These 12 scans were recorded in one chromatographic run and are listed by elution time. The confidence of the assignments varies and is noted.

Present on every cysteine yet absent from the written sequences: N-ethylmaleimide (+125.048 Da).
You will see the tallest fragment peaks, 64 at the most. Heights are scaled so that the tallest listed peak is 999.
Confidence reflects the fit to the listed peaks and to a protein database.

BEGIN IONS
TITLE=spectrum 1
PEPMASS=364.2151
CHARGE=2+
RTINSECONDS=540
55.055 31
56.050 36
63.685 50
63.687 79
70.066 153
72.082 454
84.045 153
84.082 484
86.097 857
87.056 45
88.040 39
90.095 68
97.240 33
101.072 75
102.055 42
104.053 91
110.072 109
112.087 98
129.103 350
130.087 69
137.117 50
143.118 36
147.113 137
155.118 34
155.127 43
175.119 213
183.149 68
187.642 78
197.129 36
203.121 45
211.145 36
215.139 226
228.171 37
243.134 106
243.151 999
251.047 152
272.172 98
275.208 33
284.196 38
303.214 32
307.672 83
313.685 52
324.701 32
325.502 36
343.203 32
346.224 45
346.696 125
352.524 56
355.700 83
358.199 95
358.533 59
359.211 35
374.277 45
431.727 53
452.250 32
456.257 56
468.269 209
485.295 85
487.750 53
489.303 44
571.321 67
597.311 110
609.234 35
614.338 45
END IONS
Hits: none found
Precursor neutral mass: 726.416 Da

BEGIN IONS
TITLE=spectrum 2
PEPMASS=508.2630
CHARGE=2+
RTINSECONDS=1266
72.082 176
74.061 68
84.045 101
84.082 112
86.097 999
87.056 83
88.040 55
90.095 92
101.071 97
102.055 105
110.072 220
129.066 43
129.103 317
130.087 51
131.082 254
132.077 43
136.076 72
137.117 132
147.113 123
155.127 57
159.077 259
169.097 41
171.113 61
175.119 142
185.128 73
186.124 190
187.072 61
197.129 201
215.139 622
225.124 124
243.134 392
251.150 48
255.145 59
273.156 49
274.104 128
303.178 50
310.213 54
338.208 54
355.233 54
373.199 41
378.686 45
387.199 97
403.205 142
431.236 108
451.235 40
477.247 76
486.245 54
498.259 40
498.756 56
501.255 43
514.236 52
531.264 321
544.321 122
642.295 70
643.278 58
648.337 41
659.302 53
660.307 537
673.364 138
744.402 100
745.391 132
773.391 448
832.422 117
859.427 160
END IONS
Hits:
  EIIEQNNR: probable
Modified residues: none | Theoretical neutral mass: 1014.5094 Da | Explained intensity: 50% | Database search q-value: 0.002 | Precursor neutral mass: 1014.511 Da
Matched peaks:
86.097	imm. L/I
215.139	a2
660.307	y5
773.391	y6
243.134	b2
531.264	y4
175.119	y1
403.205	y3
225.124	b2-H2O
102.055	a1
84.045	imm. E-H2O
387.199	y6++
101.071	imm. Q
87.056	imm. N
642.295	y5-H2O
643.278	y5-NH3
338.208	b3-H2O
514.236	y4-NH3
378.686	y6-NH3++

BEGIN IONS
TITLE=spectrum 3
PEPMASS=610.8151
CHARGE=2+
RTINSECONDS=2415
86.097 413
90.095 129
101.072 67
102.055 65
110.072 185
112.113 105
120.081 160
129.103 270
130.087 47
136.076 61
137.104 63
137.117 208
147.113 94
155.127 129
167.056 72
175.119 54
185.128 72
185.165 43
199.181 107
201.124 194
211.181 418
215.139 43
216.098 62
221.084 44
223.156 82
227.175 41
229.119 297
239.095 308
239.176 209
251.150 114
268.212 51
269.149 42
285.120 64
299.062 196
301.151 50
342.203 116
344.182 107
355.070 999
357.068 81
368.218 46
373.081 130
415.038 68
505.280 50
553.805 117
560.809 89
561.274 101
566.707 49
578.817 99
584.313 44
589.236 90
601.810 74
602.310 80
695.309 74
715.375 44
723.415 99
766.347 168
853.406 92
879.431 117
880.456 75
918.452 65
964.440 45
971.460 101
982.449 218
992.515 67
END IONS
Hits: none found
Precursor neutral mass: 1219.616 Da

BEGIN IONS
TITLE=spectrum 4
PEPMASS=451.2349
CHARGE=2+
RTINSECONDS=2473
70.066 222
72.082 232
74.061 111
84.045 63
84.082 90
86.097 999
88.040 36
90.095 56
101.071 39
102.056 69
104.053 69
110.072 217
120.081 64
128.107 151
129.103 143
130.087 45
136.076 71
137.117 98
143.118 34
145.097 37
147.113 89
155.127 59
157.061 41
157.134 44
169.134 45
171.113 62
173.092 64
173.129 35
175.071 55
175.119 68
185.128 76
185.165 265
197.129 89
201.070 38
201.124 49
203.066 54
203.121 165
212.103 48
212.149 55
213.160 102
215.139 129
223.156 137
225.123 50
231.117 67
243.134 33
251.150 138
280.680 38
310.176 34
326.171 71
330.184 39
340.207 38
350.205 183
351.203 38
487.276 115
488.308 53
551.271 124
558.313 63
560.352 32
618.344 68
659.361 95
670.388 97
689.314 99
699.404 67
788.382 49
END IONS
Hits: no confident match
Precursor neutral mass: 900.455 Da

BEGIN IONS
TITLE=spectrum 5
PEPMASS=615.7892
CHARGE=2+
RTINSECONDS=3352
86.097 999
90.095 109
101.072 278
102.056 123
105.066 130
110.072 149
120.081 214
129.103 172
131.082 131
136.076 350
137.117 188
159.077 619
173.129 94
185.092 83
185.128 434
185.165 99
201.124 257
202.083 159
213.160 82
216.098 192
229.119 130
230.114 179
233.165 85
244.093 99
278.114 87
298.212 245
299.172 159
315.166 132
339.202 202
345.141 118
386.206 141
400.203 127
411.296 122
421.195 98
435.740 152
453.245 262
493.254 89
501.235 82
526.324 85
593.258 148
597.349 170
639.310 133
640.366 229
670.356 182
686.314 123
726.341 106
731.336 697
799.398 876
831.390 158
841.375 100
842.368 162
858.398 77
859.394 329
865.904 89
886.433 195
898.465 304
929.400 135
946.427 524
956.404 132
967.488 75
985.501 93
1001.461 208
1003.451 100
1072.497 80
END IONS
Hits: unknown
Precursor neutral mass: 1229.564 Da

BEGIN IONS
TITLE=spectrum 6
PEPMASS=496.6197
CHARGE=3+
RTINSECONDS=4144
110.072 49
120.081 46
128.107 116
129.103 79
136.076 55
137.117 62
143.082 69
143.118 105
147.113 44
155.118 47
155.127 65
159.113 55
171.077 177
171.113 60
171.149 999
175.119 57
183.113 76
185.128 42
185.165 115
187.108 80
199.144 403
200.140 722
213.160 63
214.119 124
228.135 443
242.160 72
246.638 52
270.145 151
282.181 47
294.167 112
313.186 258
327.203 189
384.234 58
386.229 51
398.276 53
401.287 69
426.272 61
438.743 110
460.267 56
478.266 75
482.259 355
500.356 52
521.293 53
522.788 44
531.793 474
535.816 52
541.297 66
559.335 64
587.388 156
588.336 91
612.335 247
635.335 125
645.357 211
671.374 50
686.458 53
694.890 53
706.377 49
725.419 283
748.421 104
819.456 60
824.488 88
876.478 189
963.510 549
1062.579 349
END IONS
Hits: unassigned
Precursor neutral mass: 1486.837 Da

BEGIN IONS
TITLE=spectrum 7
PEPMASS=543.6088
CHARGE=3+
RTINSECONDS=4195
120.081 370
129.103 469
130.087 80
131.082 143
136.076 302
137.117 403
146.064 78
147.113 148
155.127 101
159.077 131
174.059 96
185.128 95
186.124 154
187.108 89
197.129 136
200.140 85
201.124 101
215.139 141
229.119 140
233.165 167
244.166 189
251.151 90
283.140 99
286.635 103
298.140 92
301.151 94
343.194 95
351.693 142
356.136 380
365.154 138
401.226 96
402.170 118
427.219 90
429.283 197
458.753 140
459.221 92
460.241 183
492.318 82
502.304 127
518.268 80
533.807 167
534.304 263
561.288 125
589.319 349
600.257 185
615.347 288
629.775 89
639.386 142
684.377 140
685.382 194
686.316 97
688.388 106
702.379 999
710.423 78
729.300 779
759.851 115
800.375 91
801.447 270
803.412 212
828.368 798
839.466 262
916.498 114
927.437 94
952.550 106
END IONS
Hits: none found
Precursor neutral mass: 1627.805 Da

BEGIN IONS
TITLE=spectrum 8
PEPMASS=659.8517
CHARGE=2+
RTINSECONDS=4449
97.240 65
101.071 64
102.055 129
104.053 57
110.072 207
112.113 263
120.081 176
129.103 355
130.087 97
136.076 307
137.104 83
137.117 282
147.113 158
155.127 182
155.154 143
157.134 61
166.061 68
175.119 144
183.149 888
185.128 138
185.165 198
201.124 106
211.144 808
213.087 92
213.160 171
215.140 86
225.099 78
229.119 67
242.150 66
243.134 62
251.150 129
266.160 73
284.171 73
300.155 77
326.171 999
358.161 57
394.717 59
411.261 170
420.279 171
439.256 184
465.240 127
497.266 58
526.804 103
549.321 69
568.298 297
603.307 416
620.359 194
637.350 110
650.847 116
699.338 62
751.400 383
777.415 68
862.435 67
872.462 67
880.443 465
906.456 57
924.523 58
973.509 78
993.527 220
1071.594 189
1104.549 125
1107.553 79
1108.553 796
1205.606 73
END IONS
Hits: unassigned
Precursor neutral mass: 1317.689 Da

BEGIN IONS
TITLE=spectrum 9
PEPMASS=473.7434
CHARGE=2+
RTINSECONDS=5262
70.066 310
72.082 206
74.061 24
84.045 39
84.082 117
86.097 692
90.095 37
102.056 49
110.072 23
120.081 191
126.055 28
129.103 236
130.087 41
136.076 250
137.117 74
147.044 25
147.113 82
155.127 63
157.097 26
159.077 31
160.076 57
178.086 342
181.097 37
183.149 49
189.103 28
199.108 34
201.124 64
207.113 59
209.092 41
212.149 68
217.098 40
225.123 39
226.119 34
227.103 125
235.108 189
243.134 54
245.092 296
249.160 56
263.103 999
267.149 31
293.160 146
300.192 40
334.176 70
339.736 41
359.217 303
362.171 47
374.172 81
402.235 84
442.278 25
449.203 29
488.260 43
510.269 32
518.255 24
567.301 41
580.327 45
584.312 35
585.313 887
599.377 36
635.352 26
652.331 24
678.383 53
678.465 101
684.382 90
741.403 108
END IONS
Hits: no reliable match
Precursor neutral mass: 945.472 Da

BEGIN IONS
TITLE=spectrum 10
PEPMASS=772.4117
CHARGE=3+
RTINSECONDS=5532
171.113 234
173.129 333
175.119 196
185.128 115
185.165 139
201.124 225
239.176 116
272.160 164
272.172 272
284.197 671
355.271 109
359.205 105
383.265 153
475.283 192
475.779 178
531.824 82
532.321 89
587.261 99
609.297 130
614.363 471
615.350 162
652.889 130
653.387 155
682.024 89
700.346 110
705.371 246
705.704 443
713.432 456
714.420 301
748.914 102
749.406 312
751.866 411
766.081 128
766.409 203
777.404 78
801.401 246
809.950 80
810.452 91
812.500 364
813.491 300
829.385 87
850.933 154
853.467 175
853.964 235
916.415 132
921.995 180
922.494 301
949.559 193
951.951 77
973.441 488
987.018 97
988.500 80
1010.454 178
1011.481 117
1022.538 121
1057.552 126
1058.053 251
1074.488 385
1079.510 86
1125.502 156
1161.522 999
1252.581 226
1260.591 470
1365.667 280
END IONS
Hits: no confident match
Precursor neutral mass: 2314.213 Da

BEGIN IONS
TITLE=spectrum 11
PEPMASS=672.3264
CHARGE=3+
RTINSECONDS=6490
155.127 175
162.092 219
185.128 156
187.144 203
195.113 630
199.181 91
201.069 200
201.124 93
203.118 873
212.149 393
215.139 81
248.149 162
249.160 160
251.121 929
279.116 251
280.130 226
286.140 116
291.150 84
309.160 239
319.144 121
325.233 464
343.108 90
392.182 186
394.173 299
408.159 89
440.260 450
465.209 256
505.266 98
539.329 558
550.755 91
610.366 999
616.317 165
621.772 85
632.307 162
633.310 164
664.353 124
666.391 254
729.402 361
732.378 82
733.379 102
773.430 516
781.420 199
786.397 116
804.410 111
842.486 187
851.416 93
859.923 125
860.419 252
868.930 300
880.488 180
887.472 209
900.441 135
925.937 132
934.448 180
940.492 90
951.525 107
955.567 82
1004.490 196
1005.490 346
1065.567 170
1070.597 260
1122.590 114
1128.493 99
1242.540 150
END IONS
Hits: no confident match
Precursor neutral mass: 2013.957 Da

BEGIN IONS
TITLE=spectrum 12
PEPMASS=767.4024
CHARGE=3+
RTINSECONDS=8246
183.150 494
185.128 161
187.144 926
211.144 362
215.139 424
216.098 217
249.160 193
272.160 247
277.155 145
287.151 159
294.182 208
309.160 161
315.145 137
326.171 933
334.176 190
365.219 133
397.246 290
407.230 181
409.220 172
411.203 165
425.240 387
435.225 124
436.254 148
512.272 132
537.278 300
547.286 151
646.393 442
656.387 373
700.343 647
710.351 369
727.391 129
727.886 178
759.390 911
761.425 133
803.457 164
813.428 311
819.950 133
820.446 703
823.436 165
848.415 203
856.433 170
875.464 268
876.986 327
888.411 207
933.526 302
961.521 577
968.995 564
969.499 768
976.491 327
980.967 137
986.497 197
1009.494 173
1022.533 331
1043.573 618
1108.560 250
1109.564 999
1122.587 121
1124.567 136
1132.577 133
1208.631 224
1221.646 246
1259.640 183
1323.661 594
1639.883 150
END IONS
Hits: unknown
Precursor neutral mass: 2299.185 Da

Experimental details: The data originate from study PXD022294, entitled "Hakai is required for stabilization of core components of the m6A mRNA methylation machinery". The biological source of the sample is Drosophila melanogaster. Conditions of this sample: strain: S2R+; material: cells; silac mix: Hakai knockdown (heavy) vs lacZ control knockdown (light), forward. Peptides were generated by digestion with trypsin. The instrument in this experiment was Q Exactive Plus; ions were fragmented by HCD.